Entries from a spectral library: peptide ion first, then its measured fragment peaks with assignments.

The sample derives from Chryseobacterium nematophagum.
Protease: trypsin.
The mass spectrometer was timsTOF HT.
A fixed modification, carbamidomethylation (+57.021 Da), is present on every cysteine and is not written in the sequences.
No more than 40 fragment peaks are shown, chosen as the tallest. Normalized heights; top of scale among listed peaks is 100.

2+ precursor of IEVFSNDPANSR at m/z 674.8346
243.135 | 15.6 "b2"
342.199 | 12.3 "b3"
342.206 | 7.6
427.197 | 3.1
461.273 | 3.3 "a4"
489.272 | 5.7 "b4"
504.731 | 5.5
509.201 | 3.7
526.278 | 3.3 "y5-18"
544.284 | 100.0 "y5"
557.295 | 4.9
558.229 | 4.3
563.246 | 4.9
641.301 | 3.2 "y6-18"
656.367 | 3.4
657.314 | 3.3
659.310 | 23.6 "y6"
666.817 | 3.1
687.474 | 8.7
756.329 | 3.4 "y7-17"
766.456 | 3.5
773.353 | 49.0 "y7"
775.399 | 3.5
788.352 | 3.1 "b7-17"
842.376 | 4.3 "y8-18"
860.389 | 90.6 "y8"
860.412 | 6.5
861.367 | 4.5
934.452 | 4.4
989.447 | 4.5 "y9-18"
990.427 | 7.2 "y9-17"
1007.456 | 87.5 "y9"
1009.479 | 3.4
1088.506 | 16.9 "y10-18"
1106.523 | 51.8 "y10"
1217.547 | 3.3 "y11-18"
1235.562 | 8.4 "y11"
1284.596 | 3.7
1348.611 | 5.1
1349.602 | 6.0
How sure: 0.99

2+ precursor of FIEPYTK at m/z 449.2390
233.164 | 5.5 "a2"
248.161 | 5.3 "y2"
261.124 | 2.5 "int PY"
261.164 | 3.1 "b2"
265.119 | 1.8 "int YT"
322.188 | 1.6
344.159 | 3.9 "int PYT-18"
362.170 | 2.8 "int PYT"
362.177 | 2.4
372.150 | 4.2
372.162 | 1.4
379.197 | 1.7
391.170 | 1.6
393.215 | 2.8 "y3-18"
411.224 | 15.8 "y3"
428.177 | 1.4
473.202 | 4.6
475.258 | 2.2
490.257 | 1.5
490.267 | 5.8 "y4-18"
491.214 | 5.1 "int EPYT"
508.255 | 3.2
508.277 | 75.7 "y4"
550.298 | 1.7
552.241 | 1.6
601.299 | 4.1
602.300 | 4.2
604.302 | 2.0
605.295 | 1.7
619.310 | 100.0 "y5-18"
637.321 | 65.7 "y5"
696.349 | 3.3
714.384 | 1.5
732.397 | 2.6 "y6-18"
750.404 | 35.7 "y6"
751.391 | 2.6
766.376 | 4.7
783.391 | 7.7
783.403 | 6.8
784.374 | 2.4
How sure: 0.99

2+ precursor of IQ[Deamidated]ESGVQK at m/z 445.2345
240.133 | 1.3
258.144 | 3.8 "y2-17"
259.094 | 1.3 "int Q[Deamidated]E"
275.168 | 1.6
275.173 | 1.9 "y2"
345.175 | 1.6
372.191 | 2.1 "int SGVQ"
373.171 | 2.2 "int ESGV"
374.242 | 3.0 "y3"
385.137 | 2.7
431.263 | 5.8 "y4"
436.224 | 1.6 "precursor-18^2+"
456.218 | 1.5
459.213 | 2.2 "b4"
474.225 | 2.1
500.247 | 1.7
501.233 | 2.5
518.284 | 3.6
518.296 | 21.6 "y5"
519.245 | 1.7
547.329 | 1.3
612.314 | 1.4
614.344 | 1.3
615.292 | 1.3 "b6"
629.325 | 9.9 "y6-18"
630.304 | 1.3 "y6-17"
631.311 | 2.2
647.337 | 85.5 "y6"
661.371 | 2.6
740.343 | 2.9
742.379 | 1.3
758.367 | 16.8 "y7-18"
758.387 | 1.6
776.379 | 100.0 "y7"
778.388 | 1.4
784.366 | 1.4
790.410 | 5.7
830.403 | 2.2
888.463 | 5.4
890.445 | 10.2
How sure: 0.99